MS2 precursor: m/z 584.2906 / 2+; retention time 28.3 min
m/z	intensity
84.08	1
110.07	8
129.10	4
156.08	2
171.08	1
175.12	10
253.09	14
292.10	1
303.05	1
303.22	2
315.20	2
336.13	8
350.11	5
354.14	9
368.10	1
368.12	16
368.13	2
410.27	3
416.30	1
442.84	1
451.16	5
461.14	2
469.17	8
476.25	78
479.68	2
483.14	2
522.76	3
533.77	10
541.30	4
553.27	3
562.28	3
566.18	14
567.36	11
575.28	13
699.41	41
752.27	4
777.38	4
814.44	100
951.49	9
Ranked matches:
- TDHDDPALKR: 99%
Modified residues: none
Elemental formula: C48H78N16O18
Monoisotopic mass: 1166.5680 Da
Error: -1.2 ppm
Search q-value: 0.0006
Source protein: Cartilage intermediate layer protein 2 (Cilp2, D3Z7H8)
Protein's organism: Mus musculus
Order taken from the database: D5-L8
Identified fragments: 814.44 y_7 | 476.25 y_8++ | 699.41 y_6 | 368.12 int. DHD | 566.18 b_5-H2O | 253.09 int. DH | 575.28 parent-H2O++ | 567.36 y_5-NH3 | 175.12 y_1 | 533.77 y_9++ | 354.14 b_3 | 110.07 imm(H) | 469.17 b_4 | 336.13 b_3-H2O | 451.16 b_4-H2O | 410.27 int. PALK | 303.22 y_2 | 84.08 imm(K-NH3)

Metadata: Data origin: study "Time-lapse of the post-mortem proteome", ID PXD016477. Sample origin: Mus musculus. The sample: strain: CBB6F1; material: mandible (dentary); genotype: wild type; treatment: post-mortem at 21 °C; time: 24 h post-mortem. Proteins were digested with trypsin. For these measurements the instrument was Q Exactive.